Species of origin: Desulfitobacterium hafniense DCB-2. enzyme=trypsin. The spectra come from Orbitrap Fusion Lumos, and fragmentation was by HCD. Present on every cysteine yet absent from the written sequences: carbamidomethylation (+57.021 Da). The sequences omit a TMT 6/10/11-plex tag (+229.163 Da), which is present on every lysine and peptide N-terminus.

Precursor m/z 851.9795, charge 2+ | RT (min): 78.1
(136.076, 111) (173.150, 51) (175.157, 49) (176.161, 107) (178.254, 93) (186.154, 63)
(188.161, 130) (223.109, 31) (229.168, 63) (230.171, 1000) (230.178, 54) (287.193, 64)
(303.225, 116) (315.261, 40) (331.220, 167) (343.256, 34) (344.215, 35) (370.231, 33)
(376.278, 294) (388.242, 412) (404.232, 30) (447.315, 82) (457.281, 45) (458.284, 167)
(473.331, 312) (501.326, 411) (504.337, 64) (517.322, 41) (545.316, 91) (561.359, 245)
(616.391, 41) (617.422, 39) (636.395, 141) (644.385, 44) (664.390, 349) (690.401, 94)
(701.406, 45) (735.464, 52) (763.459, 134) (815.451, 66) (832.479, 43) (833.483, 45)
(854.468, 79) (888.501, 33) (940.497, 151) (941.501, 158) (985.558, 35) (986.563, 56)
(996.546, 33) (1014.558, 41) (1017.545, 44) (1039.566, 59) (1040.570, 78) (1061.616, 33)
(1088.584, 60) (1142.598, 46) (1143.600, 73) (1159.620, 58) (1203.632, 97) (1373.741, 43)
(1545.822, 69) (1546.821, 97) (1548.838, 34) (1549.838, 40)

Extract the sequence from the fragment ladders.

Precursor: m/z 851.9795; charge: 2+; neutral mass: 1701.944 Da.

y-ion series, C-terminus onward, starting at 19.018 (water plus a proton):
y1 376.278: +357.260 = K(+229.16)
y2 504.337: +128.059 = Q
y3 561.359: +57.022 = G
y4 690.401: +129.042 = E
y6 940.497: +250.096 = a gap that could be S + Y
y7 1039.566: +99.069 = V
End of the y ladder to MH+: 663.39 = residues left unassigned

b series, N-terminal residue first, counted from a proton (1.007):
b1 331.220: +330.213 = T with the terminal +229.16
b2 388.242: +57.022 = G
b3 501.326: +113.084 = L/I
b4 664.390: +163.064 = Y
b5 763.459: +99.069 = V
b? 1142.598: +379.139 = residues left unassigned
The gap from the last b ion to the whole peptide (MH+, less water) is 542.34, which corresponds to residues left unassigned

Combined: TGLYV<gap 250.096>EGQK. These steps give only the mass of each gap. Leu and Ile weigh the same, so both are written L.

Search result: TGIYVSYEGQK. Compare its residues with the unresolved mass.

250.096 Da is SY, whose residues add up to 250.095.
Peptide mass: 1701.934 Da (calculated).

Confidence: confident
Peak labels: 136.08 is immonium Y, 230.17 is intact tag, 303.23 is a1, 331.22 is b1, 370.23 is b2-H2O, 376.28 is y1, 388.24 is b2, 473.33 is a3, 501.33 is b3, 504.34 is y2, 561.36 is y3, 636.40 is a4, 664.39 is b4, 690.40 is y4, 735.46 is a5, 763.46 is b5, 832.48 is b6-H2O, 833.48 is b6-H2O iso1, 940.50 is y6, 941.50 is y6 iso1, 1039.57 is y7, 1142.60 is b8